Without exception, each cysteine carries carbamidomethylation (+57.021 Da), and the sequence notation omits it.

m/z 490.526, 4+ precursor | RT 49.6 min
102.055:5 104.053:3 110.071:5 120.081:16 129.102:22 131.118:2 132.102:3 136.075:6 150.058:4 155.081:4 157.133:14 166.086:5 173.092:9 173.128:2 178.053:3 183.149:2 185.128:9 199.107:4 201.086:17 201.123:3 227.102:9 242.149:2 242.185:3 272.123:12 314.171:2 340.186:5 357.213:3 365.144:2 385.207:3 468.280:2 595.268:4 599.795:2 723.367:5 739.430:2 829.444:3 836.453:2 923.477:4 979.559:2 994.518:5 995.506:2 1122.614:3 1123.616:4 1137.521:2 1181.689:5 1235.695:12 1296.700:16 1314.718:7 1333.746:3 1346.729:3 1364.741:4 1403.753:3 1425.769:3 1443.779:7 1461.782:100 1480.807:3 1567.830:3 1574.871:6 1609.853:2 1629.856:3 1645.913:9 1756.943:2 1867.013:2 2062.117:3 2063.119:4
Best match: IAEAIPELKASIKKGEDF (0.99)
Mods: none; Calculated monoisotopic mass: 1958.0724 Da; Intensity explained: 70%; Backbone bonds with an ion: 13 of 17; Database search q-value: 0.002; From protein: Malate dehydrogenase, mitochondrial (Mdh2, P08249); Location: 316-333; Order not fixed by the main ion series: I1-A2, K14-D17
Peaks accounted for:
* 102.06 = immonium E
* 120.08 = immonium F
* 157.13 = a2
* 166.09 = y1
* 173.09 = int AE-CO
* 173.13 = int SI-CO
* 185.13 = b2
* 199.11 = int PE-CO
* 201.09 = int AE
* 201.12 = int SI
* 227.10 = int PE
* 242.19 = int LK
* 272.12 = int AEA
* 314.17 = b3
* 340.19 = int IPE
* 357.21 = a4
* 385.21 = b4
* 468.28 = int PELK
* 595.27 = y5
* 723.37 = y6
* 836.45 = y7
* 923.48 = y8
* 994.52 = y9
* 1122.61 = y10
* 1123.62 = y10 isotope
* 1235.70 = y11
* 1346.73 = y12-H2O
* 1364.74 = y12
* 1443.78 = y13-H2O
* 1461.78 = y13
* 1574.87 = y14
* 1645.91 = y15
* 1756.94 = y16-H2O

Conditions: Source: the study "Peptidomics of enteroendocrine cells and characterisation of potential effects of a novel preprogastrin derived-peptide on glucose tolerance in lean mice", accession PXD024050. Sample source (organism): Mus musculus. Note that the peptides were measured with no protease digestion. The instrument in this experiment was Q Exactive.